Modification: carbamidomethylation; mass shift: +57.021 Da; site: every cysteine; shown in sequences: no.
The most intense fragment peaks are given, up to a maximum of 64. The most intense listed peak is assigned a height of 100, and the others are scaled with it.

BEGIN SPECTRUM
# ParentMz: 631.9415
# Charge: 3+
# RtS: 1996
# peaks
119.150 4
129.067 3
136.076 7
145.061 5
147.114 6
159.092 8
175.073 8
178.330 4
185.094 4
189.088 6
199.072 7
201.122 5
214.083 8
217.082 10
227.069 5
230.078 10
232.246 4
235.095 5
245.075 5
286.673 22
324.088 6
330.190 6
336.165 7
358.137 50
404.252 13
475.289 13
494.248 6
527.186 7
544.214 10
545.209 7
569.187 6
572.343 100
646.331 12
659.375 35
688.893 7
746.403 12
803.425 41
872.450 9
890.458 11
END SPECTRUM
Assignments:
- y1 +K, 147.11
- y4 +GSL, 404.25
- y5 +A, 475.29
- y6 +P, 572.34
- y6²⁺, 286.67
- y7 +S, 659.38
- y7²⁺, 330.19
- y8 +S, 746.40
- y9 +G, 803.43
- y10 +S, 890.46
- b2 +ND, 230.08
- b3 +Q, 358.14
- b4 +W, 544.21
- y10-H2O, 872.45
- y11-H2O²⁺, 494.25
- b4-NH3, 527.19
- AG internal, 129.07
- SG internal, 145.06
- SS internal, 175.07
- SP internal, 185.09
- ES-CO internal, 189.09
- ES-H2O internal, 199.07
- SL internal, 201.12
- ES internal, 217.08
- ED-H2O internal, 227.07
- ED internal, 245.08
- imm W, 159.09
Leading candidate: NDQWESEDSGSSPAGSLK - firm
Modifications: none; Formula: C77H116N22O34; Explained intensity: 84%; Organism: Homo sapiens

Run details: The sample under study is from Homo sapiens. Protein digestion was performed with trypsin. MS2 fragmentation method: HCD.